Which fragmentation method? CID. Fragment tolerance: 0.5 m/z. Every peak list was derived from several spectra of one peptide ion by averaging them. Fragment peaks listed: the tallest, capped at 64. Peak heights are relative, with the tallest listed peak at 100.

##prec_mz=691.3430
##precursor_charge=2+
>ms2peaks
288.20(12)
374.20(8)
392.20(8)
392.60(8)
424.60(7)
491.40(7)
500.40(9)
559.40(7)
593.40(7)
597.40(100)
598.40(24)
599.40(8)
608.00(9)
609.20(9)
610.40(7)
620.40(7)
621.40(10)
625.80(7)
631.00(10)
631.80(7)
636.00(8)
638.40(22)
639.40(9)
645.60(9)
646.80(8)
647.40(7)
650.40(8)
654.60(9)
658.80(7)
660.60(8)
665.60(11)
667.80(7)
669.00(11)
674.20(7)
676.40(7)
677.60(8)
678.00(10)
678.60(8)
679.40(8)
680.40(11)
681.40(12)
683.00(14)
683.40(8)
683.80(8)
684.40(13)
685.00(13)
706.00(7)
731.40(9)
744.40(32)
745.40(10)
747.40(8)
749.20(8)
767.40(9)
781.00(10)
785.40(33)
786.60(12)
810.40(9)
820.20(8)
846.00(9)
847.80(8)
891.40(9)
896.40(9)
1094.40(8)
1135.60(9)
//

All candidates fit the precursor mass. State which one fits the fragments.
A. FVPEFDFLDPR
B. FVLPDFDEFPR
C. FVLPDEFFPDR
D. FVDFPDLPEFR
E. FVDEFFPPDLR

E; FVDEFFPPDLR. Matched b and y ions by option: 4 for A, 2 for B, 3 for C, 1 for D and 10 for E.

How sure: very high
Peak annotations:
288.20 → y_2
491.40 → b_4
500.40 → y_4
559.40 → y_9-H2O++
597.40 → y_5
598.40 → y_5 isotope
620.40 → b_5-H2O
638.40 → b_5
639.40 → b_5 isotope
744.40 → y_6
745.40 → y_6 isotope
767.40 → b_6-H2O
785.40 → b_6
786.60 → b_6 isotope
891.40 → y_7
1094.40 → b_9
1135.60 → y_9